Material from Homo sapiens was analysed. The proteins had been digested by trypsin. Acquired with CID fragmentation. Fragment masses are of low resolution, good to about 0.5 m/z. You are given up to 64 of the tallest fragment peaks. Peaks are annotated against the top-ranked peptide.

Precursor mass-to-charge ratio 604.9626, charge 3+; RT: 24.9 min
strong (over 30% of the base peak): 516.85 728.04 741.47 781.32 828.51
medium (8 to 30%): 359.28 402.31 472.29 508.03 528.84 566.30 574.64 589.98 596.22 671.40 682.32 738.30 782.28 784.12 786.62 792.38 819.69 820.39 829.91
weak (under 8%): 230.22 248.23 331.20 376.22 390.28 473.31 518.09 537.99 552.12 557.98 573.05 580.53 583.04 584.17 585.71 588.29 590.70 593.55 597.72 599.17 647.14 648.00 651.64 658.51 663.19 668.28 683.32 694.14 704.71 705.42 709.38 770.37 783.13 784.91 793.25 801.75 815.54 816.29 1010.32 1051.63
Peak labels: no ion series assigned
Suggested sequence: no peptide assigned